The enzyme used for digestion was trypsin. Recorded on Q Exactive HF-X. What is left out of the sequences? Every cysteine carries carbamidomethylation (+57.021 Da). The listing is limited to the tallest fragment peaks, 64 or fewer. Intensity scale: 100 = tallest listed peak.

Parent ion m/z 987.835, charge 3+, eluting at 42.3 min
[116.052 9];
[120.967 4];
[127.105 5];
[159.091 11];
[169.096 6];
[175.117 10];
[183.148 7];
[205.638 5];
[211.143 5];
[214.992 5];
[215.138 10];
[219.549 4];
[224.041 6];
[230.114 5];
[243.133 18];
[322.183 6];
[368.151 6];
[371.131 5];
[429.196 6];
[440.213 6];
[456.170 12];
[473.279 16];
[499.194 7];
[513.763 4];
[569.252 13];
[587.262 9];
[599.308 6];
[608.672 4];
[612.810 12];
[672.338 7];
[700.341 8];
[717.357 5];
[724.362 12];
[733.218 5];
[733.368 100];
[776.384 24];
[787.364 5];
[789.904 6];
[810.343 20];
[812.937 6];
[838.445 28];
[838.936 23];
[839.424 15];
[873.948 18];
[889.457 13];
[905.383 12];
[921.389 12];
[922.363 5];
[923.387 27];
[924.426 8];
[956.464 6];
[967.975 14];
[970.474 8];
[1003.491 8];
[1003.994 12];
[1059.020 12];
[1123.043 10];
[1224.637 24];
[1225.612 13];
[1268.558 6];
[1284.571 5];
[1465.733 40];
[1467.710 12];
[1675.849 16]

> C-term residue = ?
R (arginine).

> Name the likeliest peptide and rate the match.
IEADGTLQQAGMAPLPGSPTHISTDLQGR
Posterior probability: 0.90

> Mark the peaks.
y14^2 733.368 | y14 1465.733 | y16^2 838.445 | y7 776.384 | y11 1224.637 | y17^2 873.948 | b2 243.133 | y16 1675.849 | y4 473.279 | y19^2 967.975 | y8 889.457 | b6-H2O 569.252 | y20^2 isotope 1003.994 | y14-H2O^2 724.362 | y11^2 612.810 | y21-NH3^2 1059.020 | y1 175.117 | a2 215.138 | y22-NH3^2 1123.043 | b6 587.262 | y20^2 1003.491 | b7 700.341 | internal PL-CO 183.148 | y6-NH3 672.338 | b13-H2O 1268.558 | internal PGSPT 440.213 | b9 956.464 | y15^2 789.904 | b4 429.196 | internal AP 169.096 | internal PL 211.143 | y9^2 513.763

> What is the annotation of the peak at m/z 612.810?
At m/z 612.810 the ion is y11^2, which denotes the last 11 residues (PTHISTDLQGR), charge 2+.

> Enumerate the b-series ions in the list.
b2, b4, b6, b7 and b9.

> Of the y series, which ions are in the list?
y1, y4, y7, y8, y9, y11, y14, y15, y16, y17, y19 and y20.